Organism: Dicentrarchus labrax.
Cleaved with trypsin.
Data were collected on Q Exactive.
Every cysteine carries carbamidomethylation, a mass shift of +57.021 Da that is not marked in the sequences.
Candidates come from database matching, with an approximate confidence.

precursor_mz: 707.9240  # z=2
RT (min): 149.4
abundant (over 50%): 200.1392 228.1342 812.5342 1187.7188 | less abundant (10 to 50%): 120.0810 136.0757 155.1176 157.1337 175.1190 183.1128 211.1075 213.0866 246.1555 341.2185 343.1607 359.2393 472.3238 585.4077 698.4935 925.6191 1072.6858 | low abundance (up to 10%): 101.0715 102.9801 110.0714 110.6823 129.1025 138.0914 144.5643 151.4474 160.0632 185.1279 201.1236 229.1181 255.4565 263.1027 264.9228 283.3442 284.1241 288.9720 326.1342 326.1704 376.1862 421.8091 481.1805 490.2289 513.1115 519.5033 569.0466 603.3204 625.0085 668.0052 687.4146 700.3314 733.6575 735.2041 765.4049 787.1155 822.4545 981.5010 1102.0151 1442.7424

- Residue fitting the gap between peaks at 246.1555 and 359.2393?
  The peaks are 113.0838 apart, matching leucine or isoleucine (L/I) with residue mass 113.0841.

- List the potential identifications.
  NLDFLNILLLAR [99%]

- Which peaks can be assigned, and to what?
  120.0810 is immonium F, 157.1337 is internal-LA-28, 175.1190 is y_1, 185.1279 is internal-LA, 200.1392 is a_2, 201.1236 is internal-LD-28, 211.1075 is b_2-17, 228.1342 is b_2, 229.1181 is internal-LD, 246.1555 is y_2, 263.1027 is internal-DF, 326.1342 is b_3-17, 341.2185 is internal-LNI, 343.1607 is b_3, 359.2393 is y_3, 376.1862 is internal-LDF, 472.3238 is y_4, 490.2289 is b_4, 585.4077 is y_5, 698.4935 is y_6, 700.3314 is b_6-17, 812.5342 is y_7, 925.6191 is y_8, 1072.6858 is y_9, 1187.7188 is y_10

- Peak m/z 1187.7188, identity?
  The peak at m/z 1187.7188 comes from y_10, that is, the last 10 residues (DFLNILLLAR), charge 1+.

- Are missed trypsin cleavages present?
  Zero.